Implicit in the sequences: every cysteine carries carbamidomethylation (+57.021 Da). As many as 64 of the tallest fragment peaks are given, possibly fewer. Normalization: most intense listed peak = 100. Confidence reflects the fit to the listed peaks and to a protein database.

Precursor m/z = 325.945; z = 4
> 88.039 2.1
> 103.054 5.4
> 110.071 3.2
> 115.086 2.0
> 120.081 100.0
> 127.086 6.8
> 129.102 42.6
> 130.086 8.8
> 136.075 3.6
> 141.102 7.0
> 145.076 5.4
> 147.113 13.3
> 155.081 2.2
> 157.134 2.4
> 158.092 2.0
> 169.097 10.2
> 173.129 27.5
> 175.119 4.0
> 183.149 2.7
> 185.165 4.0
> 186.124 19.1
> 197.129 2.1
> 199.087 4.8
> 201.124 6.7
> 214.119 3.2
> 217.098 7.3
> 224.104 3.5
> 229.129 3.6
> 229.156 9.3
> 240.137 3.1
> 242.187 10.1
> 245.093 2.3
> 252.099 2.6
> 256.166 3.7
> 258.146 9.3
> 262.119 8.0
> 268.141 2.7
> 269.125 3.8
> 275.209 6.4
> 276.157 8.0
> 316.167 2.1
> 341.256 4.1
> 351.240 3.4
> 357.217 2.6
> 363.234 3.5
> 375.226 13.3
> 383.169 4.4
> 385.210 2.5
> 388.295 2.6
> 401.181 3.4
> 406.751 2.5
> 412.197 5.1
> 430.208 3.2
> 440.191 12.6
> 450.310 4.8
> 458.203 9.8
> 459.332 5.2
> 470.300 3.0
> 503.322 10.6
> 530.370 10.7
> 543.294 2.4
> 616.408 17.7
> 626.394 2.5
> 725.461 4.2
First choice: VEGRGSVIKVEK, good, 90%
Calculated monoisotopic mass: 1299.7510 Da | Share of listed intensity explained: 26% | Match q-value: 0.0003 | Protein match: RNA recognition motif-containing protein (TGME49_209850, S8GUL9) | Position in protein: 379-390 | Residues whose order the peaks leave open: V1-V7
Identified fragments:
> 88.039 2.1 <none>
> 103.054 5.4 <none>
> 110.071 3.2 <none>
> 115.086 2.0 <none>
> 120.081 100.0 <none>
> 127.086 6.8 <none>
> 129.102 42.6 <y1-H2O>
> 130.086 8.8 <y1-NH3>
> 136.075 3.6 <none>
> 141.102 7.0 <none>
> 145.076 5.4 <none>
> 147.113 13.3 <y1>
> 155.081 2.2 <none>
> 157.134 2.4 <none>
> 158.092 2.0 <none>
> 169.097 10.2 <none>
> 173.129 27.5 <none>
> 175.119 4.0 <none>
> 183.149 2.7 <none>
> 185.165 4.0 <none>
> 186.124 19.1 <none>
> 197.129 2.1 <none>
> 199.087 4.8 <none>
> 201.124 6.7 <a2>
> 214.119 3.2 <none>
> 217.098 7.3 <none>
> 224.104 3.5 <none>
> 229.129 3.6 <none>
> 229.156 9.3 <none>
> 240.137 3.1 <none>
> 242.187 10.1 <none>
> 245.093 2.3 <none>
> 252.099 2.6 <none>
> 256.166 3.7 <none>
> 258.146 9.3 <a3>
> 262.119 8.0 <none>
> 268.141 2.7 <none>
> 269.125 3.8 <none>
> 275.209 6.4 <none>
> 276.157 8.0 <y2>
> 316.167 2.1 <none>
> 341.256 4.1 <none>
> 351.240 3.4 <none>
> 357.217 2.6 <y3-H2O>
> 363.234 3.5 <none>
> 375.226 13.3 <y3>
> 383.169 4.4 <none>
> 385.210 2.5 <none>
> 388.295 2.6 <none>
> 401.181 3.4 <none>
> 406.751 2.5 <none>
> 412.197 5.1 <none>
> 430.208 3.2 <none>
> 440.191 12.6 <none>
> 450.310 4.8 <none>
> 458.203 9.8 <none>
> 459.332 5.2 <none>
> 470.300 3.0 <none>
> 503.322 10.6 <y4>
> 530.370 10.7 <none>
> 543.294 2.4 <none>
> 616.408 17.7 <y5>
> 626.394 2.5 <none>
> 725.461 4.2 <none>

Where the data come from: Sample origin: Toxoplasma gondii ME49. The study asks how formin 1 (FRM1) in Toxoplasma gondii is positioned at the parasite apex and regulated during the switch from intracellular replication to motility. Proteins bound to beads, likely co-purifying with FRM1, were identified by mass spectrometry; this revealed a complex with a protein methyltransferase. Conditions of this sample: strain: ME49; extract: in-gel tryptic digest. The protease used was trypsin. The spectra were recorded on Orbitrap Eclipse.